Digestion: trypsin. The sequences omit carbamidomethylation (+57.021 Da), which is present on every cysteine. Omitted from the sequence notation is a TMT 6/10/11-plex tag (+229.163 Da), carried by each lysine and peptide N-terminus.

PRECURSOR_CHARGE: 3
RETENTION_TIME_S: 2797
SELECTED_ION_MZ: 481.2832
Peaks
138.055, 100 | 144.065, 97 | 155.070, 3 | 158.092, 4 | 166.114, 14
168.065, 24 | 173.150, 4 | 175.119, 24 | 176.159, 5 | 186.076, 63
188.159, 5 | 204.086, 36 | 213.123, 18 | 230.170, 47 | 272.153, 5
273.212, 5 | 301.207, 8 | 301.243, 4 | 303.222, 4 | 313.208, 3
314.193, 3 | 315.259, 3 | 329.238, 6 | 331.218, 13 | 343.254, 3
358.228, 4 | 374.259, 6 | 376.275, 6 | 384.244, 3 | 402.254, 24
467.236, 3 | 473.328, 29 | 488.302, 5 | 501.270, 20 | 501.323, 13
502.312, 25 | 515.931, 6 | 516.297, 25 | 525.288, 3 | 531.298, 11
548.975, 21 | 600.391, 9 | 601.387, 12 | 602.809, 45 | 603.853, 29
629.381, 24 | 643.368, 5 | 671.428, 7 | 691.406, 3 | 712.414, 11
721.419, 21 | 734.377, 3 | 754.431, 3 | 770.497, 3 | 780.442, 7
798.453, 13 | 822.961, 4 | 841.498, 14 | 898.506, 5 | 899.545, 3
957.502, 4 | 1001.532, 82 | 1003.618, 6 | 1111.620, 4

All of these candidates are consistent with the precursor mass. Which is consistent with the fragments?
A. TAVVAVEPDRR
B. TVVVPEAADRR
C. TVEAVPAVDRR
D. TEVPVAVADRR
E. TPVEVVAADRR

A
Matched fragment ions of the b and y series: 11 for A, 4 for B, 4 for C, 4 for D and 4 for E.

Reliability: confident
Peak assignments: 230.170: intact tag | 473.328: a3 | 175.119: y1 | 402.254: b2 | 721.419: prec^2 | 166.114: y2^2 | 501.323: b3 | 331.218: b1 | 600.391: b4 | 671.428: b5 | 374.259: a2 | 272.153: y4^2 | 1111.620: b9 | 303.222: a1 | 158.092: y1-NH3 | 314.193: y2-NH3 | 313.208: y2-H2O | 899.545: b7 | 770.497: b6 | 525.288: y4-H2O | 384.244: b2-H2O